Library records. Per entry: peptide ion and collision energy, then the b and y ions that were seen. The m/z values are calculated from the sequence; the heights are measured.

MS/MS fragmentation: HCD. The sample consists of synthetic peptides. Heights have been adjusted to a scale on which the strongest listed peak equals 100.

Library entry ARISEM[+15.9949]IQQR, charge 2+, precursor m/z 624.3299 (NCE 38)
[
m/z = 175.119; rel = 100; ann = y1
m/z = 228.146; rel = 49; ann = b2
m/z = 303.178; rel = 22; ann = y2
m/z = 341.230; rel = 12; ann = b3
m/z = 352.673; rel = 12; ann = b6 2+
m/z = 428.262; rel = 8; ann = b4
m/z = 431.236; rel = 20; ann = y3
m/z = 544.320; rel = 35; ann = y4
m/z = 557.304; rel = 67; ann = b5
m/z = 691.356; rel = 10; ann = y5
m/z = 704.340; rel = 31; ann = b6
m/z = 817.424; rel = 14; ann = b7
m/z = 820.398; rel = 6; ann = y6
m/z = 907.430; rel = 22; ann = y7
m/z = 945.482; rel = 14; ann = b8
m/z = 1020.514; rel = 16; ann = y8
m/z = 1073.541; rel = 6; ann = b9
]

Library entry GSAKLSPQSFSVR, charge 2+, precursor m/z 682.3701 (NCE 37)
[
m/z = 145.061; rel = 4; ann = b2
m/z = 175.119; rel = 16; ann = y1
m/z = 216.098; rel = 2; ann = b3
m/z = 274.187; rel = 3; ann = y2
m/z = 344.193; rel = 7; ann = b4
m/z = 361.219; rel = 4; ann = y3
m/z = 410.719; rel = 3; ann = y7 2+
m/z = 454.235; rel = 1; ann = y8 2+
m/z = 457.277; rel = 22; ann = b5
m/z = 508.288; rel = 4; ann = y4
m/z = 544.309; rel = 9; ann = b6
m/z = 574.825; rel = 5; ann = y10 2+
m/z = 595.320; rel = 7; ann = y5
m/z = 610.343; rel = 1; ann = y11 2+
m/z = 723.378; rel = 5; ann = y6
m/z = 820.431; rel = 85; ann = y7
m/z = 907.463; rel = 100; ann = y8
m/z = 1003.521; rel = 5; ann = b10
m/z = 1020.547; rel = 73; ann = y9
m/z = 1148.642; rel = 6; ann = y10
m/z = 1219.679; rel = 1; ann = y11
]

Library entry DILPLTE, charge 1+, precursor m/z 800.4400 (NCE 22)
[
m/z = 229.118; rel = 2; ann = b2
m/z = 249.108; rel = 2; ann = y2
m/z = 342.202; rel = 3; ann = b3
m/z = 439.255; rel = 3; ann = b4
m/z = 459.245; rel = 100; ann = y4
m/z = 552.339; rel = 3; ann = b5
m/z = 572.329; rel = 5; ann = y5
m/z = 653.387; rel = 3; ann = b6
]

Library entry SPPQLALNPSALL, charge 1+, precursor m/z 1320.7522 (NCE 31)
[
m/z = 185.092; rel = 27; ann = b2
m/z = 282.145; rel = 12; ann = b3
m/z = 410.203; rel = 46; ann = b4
m/z = 500.308; rel = 56; ann = y5
m/z = 523.287; rel = 73; ann = b5
m/z = 594.325; rel = 100; ann = b6
m/z = 707.409; rel = 88; ann = b7
m/z = 821.452; rel = 82; ann = b8
]

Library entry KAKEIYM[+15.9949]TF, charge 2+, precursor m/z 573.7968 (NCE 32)
[
m/z = 166.086; rel = 64; ann = y1
m/z = 200.139; rel = 13; ann = b2
m/z = 267.134; rel = 100; ann = y2
m/z = 328.234; rel = 13; ann = b3
m/z = 367.216; rel = 3; ann = b6 2+
m/z = 414.169; rel = 14; ann = y3
m/z = 440.733; rel = 13; ann = b7 2+
m/z = 457.277; rel = 12; ann = b4
m/z = 474.231; rel = 5; ann = y7 2+
m/z = 491.257; rel = 15; ann = b8 2+
m/z = 570.361; rel = 45; ann = b5
m/z = 577.233; rel = 7; ann = y4
m/z = 733.424; rel = 49; ann = b6
m/z = 880.460; rel = 36; ann = b7
m/z = 947.454; rel = 10; ann = y7
m/z = 981.507; rel = 13; ann = b8
m/z = 1018.491; rel = 12; ann = y8
]

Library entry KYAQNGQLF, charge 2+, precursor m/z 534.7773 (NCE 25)
[
m/z = 166.086; rel = 100; ann = y1
m/z = 279.170; rel = 34; ann = y2
m/z = 292.166; rel = 4; ann = b2
m/z = 331.666; rel = 9; ann = b6 2+
m/z = 363.203; rel = 6; ann = b3
m/z = 395.696; rel = 12; ann = b7 2+
m/z = 452.238; rel = 14; ann = b8 2+
m/z = 491.261; rel = 6; ann = b4
m/z = 578.293; rel = 3; ann = y5
m/z = 605.304; rel = 5; ann = b5
m/z = 662.326; rel = 3; ann = b6
m/z = 706.352; rel = 3; ann = y6
m/z = 790.384; rel = 92; ann = b7
m/z = 903.468; rel = 66; ann = b8
]

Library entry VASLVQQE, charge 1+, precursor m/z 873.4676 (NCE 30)
[
m/z = 148.060; rel = 28; ann = y1
m/z = 171.113; rel = 8; ann = b2
m/z = 258.145; rel = 34; ann = b3
m/z = 276.119; rel = 36; ann = y2
m/z = 371.229; rel = 100; ann = b4
m/z = 404.178; rel = 41; ann = y3
m/z = 470.297; rel = 39; ann = b5
m/z = 503.246; rel = 13; ann = y4
m/z = 598.356; rel = 19; ann = b6
m/z = 616.330; rel = 3; ann = y5
m/z = 703.362; rel = 3; ann = y6
m/z = 726.414; rel = 9; ann = b7
]

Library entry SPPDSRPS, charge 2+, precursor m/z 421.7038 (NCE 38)
[
m/z = 185.092; rel = 18; ann = b2
m/z = 203.103; rel = 8; ann = y2
m/z = 329.661; rel = 17; ann = y6 2+
m/z = 359.204; rel = 2; ann = y3
m/z = 378.188; rel = 20; ann = y7 2+
m/z = 446.236; rel = 85; ann = y4
m/z = 561.263; rel = 17; ann = y5
m/z = 640.305; rel = 3; ann = b6
m/z = 658.315; rel = 100; ann = y6
m/z = 755.368; rel = 1; ann = y7
]

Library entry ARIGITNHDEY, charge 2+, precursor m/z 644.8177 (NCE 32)
[
m/z = 182.081; rel = 4; ann = y1
m/z = 228.146; rel = 5; ann = b2
m/z = 398.251; rel = 2; ann = b4
m/z = 432.246; rel = 14; ann = b8 2+
m/z = 489.759; rel = 100; ann = b9 2+
m/z = 511.335; rel = 9; ann = b5
m/z = 554.281; rel = 45; ann = b10 2+
m/z = 563.210; rel = 6; ann = y4
m/z = 612.383; rel = 7; ann = b6
m/z = 677.253; rel = 1; ann = y5
m/z = 726.426; rel = 49; ann = b7
m/z = 778.300; rel = 2; ann = y6
m/z = 863.485; rel = 8; ann = b8
m/z = 948.406; rel = 2; ann = y8
m/z = 978.512; rel = 4; ann = b9
m/z = 1061.490; rel = 1; ann = y9
]